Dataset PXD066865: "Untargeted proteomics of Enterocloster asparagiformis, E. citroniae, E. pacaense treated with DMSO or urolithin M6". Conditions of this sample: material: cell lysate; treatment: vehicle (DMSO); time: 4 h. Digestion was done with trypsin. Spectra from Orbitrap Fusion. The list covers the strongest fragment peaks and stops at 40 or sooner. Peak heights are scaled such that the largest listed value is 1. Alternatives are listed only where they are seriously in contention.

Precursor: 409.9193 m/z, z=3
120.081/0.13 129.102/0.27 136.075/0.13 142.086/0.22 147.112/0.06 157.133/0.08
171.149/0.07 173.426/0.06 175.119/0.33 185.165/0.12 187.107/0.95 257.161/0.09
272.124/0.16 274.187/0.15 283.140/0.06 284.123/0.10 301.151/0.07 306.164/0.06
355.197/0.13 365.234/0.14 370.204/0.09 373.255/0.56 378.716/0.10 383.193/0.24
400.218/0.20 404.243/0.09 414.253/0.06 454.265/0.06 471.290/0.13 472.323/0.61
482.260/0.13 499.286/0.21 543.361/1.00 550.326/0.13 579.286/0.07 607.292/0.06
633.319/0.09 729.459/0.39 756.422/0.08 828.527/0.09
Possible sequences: {"KGDVVK[Carboxymethyl]AVVVR": "75%"}
Observed mass: 1226.736 Da
Peak identities:
y1: 175.119
y2: 274.187
y3: 373.255
y4: 472.323
y5: 543.361
y6: 729.459
y6^2+: 365.234
y7: 828.527
y10^2+: 550.326
b3: 301.151
b4: 400.218
b5: 499.286
b7: 756.422
b7^2+: 378.716
y2-NH3: 257.161
b3-H2O: 283.140
b3-NH3: 284.123
b4-NH3: 383.193
b5-NH3: 482.260
b7-NH3^2+: 370.204
a5: 471.290
parent-NH3^3+: 404.243
int GDV: 272.124